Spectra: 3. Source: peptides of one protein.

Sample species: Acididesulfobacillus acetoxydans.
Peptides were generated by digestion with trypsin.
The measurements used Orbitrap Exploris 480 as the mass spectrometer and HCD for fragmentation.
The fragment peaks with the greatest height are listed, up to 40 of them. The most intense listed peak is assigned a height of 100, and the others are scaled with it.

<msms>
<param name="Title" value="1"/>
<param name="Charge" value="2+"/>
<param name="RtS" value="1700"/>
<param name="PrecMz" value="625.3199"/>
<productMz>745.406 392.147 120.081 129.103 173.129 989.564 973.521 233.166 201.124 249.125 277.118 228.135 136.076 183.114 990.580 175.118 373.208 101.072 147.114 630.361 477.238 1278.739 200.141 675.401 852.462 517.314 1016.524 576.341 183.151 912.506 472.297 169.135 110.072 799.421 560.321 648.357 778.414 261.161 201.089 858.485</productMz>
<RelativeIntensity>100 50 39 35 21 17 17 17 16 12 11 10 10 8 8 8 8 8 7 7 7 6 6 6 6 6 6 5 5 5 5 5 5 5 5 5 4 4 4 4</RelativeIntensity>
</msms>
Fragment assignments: 175.12 is y1 +R; 517.31 is y5; 648.36 is y6 +M; 745.41 is y7 +P; 373.21 is y7^2; 858.49 is y8 +I; 973.52 is y9 +D; 277.12 is b2 +FE; 392.15 is b3 +D; 249.13 is a2; 120.08 is imm F
Candidates:
#1 FEDIPMASALR (99%)

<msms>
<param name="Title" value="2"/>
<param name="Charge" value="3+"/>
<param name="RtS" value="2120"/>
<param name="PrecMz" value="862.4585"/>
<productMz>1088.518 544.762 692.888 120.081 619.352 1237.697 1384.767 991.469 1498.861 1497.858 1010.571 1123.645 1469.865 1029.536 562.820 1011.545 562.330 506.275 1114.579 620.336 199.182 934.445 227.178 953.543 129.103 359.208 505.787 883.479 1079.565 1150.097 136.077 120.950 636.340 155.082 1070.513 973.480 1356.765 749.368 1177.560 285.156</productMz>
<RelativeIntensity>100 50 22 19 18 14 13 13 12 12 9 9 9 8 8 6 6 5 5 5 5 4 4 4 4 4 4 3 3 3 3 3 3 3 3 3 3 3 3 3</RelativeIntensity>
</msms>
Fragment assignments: 359.21 is y3 +SPR; 506.28 is y4 +F; 749.37 is y6 +EN; 934.45 is y9 +GGA; 991.47 is y10 +G; 1088.52 is y11 +P; 544.76 is y11^2; 227.18 is b2 +IL; 953.54 is b8; 1010.57 is b9 +G; 505.79 is b9^2; 1123.65 is b10 +L; 562.33 is b10^2; 1237.70 is b11 +N; 619.35 is b11^2; 1384.77 is b12 +F; 692.89 is b12^2; 1497.86 is b13 +I; 883.48 is b17^2; 1070.51 is y11-H2O; 199.18 is a2; 1356.77 is a12; 1469.87 is a13; 155.08 is int. PG; 285.16 is int. GLN; 120.08 is imm F; 1498.86 is b13+i
Candidates:
#1 ILQELREAGLNFIPGGGAENFSPR (99%)

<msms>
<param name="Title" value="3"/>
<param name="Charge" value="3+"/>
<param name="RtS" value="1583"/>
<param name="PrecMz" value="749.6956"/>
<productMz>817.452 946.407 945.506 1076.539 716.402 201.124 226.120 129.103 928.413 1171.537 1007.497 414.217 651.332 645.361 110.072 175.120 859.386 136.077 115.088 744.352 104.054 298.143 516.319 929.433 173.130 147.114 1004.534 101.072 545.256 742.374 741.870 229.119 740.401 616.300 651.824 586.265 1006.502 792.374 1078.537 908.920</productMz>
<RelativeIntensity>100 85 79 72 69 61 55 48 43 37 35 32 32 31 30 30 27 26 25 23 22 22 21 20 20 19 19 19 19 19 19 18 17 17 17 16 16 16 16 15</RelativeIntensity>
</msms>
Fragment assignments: 175.12 is y1 +R; 516.32 is y4 +ELV; 645.36 is y5 +E; 716.40 is y6 +A; 817.45 is y7 +T; 945.51 is y8 +Q; 1076.54 is y9 +M; 651.33 is y11^2 +PQ; 414.22 is b3 +IYH; 545.26 is b4 +M; 616.30 is b5 +A; 744.35 is b7 +GA; 859.39 is b8 +D; 946.41 is b9 +S; 1171.54 is b11 +PQ; 586.27 is b11^2; 908.92 is y17-NH3^2; 928.41 is b9-H2O; 226.12 is int. PQ; 101.07 is imm Q; 104.05 is imm M; 110.07 is imm H; 136.08 is imm Y
Candidates:
#1 IYHMAGADSPQMQTAEELVR (99%)

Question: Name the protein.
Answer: Aminodeoxyfutalosine synthase (mqnE, A0A8S0XBF4).

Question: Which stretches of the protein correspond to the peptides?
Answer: ILQELREAGLNFIPGGGAENFSPR (162-185), FEDIPMASALR (261-271), IYHMAGADSPQMQTAEELVR (321-340).

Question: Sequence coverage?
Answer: 55 of 362 residues, which is 15%.